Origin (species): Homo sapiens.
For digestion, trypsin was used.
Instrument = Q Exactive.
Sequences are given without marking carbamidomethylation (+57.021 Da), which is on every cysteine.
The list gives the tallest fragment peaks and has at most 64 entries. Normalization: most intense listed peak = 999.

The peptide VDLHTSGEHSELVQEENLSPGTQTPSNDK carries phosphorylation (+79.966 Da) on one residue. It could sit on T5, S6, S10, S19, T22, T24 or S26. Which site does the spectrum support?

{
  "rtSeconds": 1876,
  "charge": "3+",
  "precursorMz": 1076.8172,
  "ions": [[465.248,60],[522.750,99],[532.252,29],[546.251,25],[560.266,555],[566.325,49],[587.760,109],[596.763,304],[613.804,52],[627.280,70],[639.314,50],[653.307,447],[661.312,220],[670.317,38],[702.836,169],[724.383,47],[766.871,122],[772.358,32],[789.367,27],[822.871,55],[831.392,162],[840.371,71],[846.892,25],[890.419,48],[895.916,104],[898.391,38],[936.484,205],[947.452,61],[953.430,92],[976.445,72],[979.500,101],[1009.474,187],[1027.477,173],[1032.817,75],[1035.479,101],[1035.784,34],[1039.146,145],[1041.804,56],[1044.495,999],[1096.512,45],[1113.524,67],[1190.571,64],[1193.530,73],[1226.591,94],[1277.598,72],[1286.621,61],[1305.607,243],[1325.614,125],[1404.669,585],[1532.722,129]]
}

Supporting ion data: y10++ at 522.750, y8+ at 890.419 and y9+ at 947.452. Fit: S19, not T22. Compatible with y10++ at 522.750, y6+ at 661.312 and y9+ at 947.452: S19. Not compatible: T24. y10++ at 522.750, y5+ at 560.266 and y6+ at 661.312 can be matched with the modification on S19, but not with it on S26. Localized to S19: VDLHTSGEHSELVQEENLS[Phospho]PGTQTPSNDK.

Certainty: 0.99
Assigned peaks: 560.266 is y5+ | 661.312 is y6+ | 789.367 is y7+ | 890.419 is y8+ | 947.452 is y9+ | 1044.495 is y10+ | 522.750 is y10++ | 465.248 is b4+ | 976.445 is b9+ | 596.763 is b11++ | 1305.607 is b12+ | 653.307 is b12++ | 1404.669 is b13+ | 702.836 is b13++ | 1532.722 is b14+ | 766.871 is b14++ | 831.392 is b15++ | 895.916 is b16++ | 1009.474 is b18++ | 772.358 is y7-NH3+ | 1027.477 is y10-NH3+ | 1113.524 is y11-H3PO4+ | 1226.591 is y12-H3PO4+ | 613.804 is y12-H3PO4++ | 587.760 is b11-H2O++ | 822.871 is b15-NH3++